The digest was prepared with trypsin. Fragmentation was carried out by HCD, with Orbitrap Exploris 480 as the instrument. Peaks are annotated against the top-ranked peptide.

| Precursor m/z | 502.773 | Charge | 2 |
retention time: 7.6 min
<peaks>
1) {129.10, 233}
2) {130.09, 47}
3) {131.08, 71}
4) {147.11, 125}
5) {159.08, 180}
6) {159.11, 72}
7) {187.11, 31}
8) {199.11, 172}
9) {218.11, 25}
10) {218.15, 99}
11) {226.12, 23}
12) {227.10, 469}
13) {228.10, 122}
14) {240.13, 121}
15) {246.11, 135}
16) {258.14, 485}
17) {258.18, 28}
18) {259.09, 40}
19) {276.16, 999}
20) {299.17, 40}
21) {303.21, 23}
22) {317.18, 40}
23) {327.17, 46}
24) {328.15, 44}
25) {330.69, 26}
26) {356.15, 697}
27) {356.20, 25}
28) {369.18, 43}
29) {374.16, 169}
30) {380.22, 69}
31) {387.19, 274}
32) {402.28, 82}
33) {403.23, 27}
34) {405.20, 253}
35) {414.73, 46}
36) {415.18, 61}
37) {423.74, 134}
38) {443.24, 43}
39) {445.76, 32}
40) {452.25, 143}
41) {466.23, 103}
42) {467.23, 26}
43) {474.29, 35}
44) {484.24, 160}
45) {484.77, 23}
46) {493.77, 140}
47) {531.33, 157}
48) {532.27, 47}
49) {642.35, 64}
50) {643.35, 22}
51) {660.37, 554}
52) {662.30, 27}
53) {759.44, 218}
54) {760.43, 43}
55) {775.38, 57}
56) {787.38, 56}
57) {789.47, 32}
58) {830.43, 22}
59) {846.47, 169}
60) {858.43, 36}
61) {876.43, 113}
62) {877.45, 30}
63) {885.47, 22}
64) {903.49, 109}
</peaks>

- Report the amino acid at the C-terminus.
  Lysine, i.e. K.

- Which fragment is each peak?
  y1 +K = 147.11 | y2 +R = 303.21 | y3 +V = 402.28 | y4 +E = 531.33 | y5 +E = 660.37 | y5++ = 330.69 | y6 +V = 759.44 | y6++ = 380.22 | y7 +S = 846.47 | y7++ = 423.74 | y8 +G = 903.49 | y8++ = 452.25 | b2 +TG = 159.08 | b3 +S = 246.11 | b8 = 858.43 | y1-H2O = 129.10 | y1-NH3 = 130.09 | y5-H2O = 642.35 | y5-NH3 = 643.35 | y7-H2O++ = 414.73 | y8-H2O = 885.47 | y8-H2O++ = 443.24 | b3-H2O = 228.10 | b4-H2O = 327.17 | a2 = 131.08 | a3 = 218.11 | precursor-H2O++ = 493.77

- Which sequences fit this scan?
  1. TGSVEEVRK - near certain, 99%

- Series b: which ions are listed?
  b2, b3 and b8.